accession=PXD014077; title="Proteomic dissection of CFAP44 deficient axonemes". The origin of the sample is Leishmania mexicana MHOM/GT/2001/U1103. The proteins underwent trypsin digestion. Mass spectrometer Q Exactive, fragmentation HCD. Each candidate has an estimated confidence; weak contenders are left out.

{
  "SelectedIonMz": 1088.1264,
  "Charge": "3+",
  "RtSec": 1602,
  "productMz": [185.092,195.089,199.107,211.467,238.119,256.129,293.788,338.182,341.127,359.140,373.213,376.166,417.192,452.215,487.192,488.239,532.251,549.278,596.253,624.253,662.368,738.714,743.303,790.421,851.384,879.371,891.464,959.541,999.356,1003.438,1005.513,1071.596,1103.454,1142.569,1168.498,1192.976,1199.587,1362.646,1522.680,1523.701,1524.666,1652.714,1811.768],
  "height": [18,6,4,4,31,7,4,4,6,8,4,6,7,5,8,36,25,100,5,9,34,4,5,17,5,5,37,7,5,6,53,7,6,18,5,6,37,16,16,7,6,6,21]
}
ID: PSAPTC[+57.0215]QHGSYHQC[+57.0215]EC[+57.0215]YGHNTQLPNYR
Estimated confidence: near certain
Modifications: carbamidomethylation on C6, carbamidomethylation on C14 and carbamidomethylation on C16; Chemical formula: C136H196N44O45S3; Theoretical neutral mass: 3261.3563 Da; Explained intensity: 78%; Backbone bonds with an ion: 14 of 26; From protein: Uncharacterized protein (LMXM_30_1680, E9B1W8); Location: 2-28; Organism: Leishmania mexicana
Explained peaks: [(185.092, "b2"), (195.089, "int. HG"), (199.107, "int. PT"), (238.119, "b3-H2O"), (256.129, "b3"), (338.182, "y2"), (341.127, "int. PTC[+57.0215]-H2O"), (359.140, "int. PTC[+57.0215]"), (532.251, "y4-NH3"), (549.278, "y4"), (596.253, "b6-H2O"), (624.253, "int. PTC[+57.0215]QH"), (662.368, "y5"), (790.421, "y6"), (851.384, "a8"), (879.371, "b8"), (891.464, "y7"), (1005.513, "y8"), (1142.569, "y9"), (1168.498, "b11-H2O"), (1199.587, "y10"), (1362.646, "y11"), (1522.680, "y12"), (1811.768, "y14")]